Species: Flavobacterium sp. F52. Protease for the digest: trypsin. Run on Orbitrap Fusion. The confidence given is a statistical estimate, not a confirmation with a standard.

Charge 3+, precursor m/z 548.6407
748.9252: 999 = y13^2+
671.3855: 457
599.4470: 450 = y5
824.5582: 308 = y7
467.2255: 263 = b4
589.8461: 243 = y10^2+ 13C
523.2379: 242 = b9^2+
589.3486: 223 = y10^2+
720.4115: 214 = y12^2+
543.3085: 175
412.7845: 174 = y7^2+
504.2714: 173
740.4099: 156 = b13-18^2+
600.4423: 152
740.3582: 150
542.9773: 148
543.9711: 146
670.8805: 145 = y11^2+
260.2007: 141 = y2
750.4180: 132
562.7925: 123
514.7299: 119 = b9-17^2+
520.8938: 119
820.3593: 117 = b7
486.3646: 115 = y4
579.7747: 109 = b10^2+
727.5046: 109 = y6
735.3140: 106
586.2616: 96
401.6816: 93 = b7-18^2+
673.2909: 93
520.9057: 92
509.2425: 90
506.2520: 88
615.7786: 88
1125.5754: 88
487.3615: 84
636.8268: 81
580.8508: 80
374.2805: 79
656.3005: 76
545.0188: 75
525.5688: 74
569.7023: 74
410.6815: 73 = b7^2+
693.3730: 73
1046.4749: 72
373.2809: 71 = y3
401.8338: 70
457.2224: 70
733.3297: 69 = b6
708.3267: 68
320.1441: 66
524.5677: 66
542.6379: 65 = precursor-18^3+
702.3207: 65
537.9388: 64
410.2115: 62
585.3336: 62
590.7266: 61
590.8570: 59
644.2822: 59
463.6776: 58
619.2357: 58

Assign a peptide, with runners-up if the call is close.
FGVYHESPQLILIK (confidence 99%)

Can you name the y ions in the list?
y2, y3, y4, y5, y6, y7, y10, y11, y12 and y13.

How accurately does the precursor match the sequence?
With a calculated m/z of 548.6434, the error comes to -4.9 ppm.

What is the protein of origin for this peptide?
Bacillithiol system protein YtxJ (SAMN02927916_2472, A0ABY0LRH1, Flavobacterium anhuiense), residues 94 to 107; the same sequence is also encoded elsewhere (other genes: 1).

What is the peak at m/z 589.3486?
Assignment for m/z 589.3486: y10^2+, i.e. the last 10 residues (HESPQLILIK), charge 2+.